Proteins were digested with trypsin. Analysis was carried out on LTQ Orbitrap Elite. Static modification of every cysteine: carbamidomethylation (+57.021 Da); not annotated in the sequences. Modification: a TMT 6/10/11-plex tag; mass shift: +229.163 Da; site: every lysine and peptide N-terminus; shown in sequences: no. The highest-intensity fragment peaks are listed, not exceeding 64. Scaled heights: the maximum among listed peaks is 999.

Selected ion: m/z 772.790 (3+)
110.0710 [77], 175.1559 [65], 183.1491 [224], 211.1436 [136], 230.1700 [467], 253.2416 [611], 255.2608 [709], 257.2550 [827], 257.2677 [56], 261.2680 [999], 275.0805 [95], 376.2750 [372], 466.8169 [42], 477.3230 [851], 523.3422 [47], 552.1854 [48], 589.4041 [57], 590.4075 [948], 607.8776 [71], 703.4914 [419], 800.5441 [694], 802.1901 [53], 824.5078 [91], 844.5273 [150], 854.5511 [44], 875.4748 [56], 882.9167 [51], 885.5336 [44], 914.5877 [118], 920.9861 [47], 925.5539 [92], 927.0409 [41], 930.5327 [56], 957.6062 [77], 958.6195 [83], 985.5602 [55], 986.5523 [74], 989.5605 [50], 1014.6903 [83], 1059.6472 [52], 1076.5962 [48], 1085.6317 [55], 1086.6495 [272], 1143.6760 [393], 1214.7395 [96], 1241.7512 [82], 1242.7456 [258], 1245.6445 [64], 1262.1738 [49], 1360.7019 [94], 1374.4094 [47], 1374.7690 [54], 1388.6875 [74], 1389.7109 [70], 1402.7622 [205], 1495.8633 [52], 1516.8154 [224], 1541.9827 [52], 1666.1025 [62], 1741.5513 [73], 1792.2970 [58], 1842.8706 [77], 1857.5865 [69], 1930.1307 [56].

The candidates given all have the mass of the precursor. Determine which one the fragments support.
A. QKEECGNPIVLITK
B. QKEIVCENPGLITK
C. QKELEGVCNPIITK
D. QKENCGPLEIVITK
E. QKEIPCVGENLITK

Best fit: C

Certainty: firm, 99%
Annotation: internal PI-28 (183.15), internal PI (211.14), tag ion (230.17), internal CN (275.08), y1 (376.28), y2 (477.32), y3 (590.41), y4 (703.49), y5 (800.54), b3 (844.53), y6 (914.59), b4 (957.61), b5 (1086.65), b6 (1143.68), b7 (1242.75), b8 (1402.76), b9 (1516.82)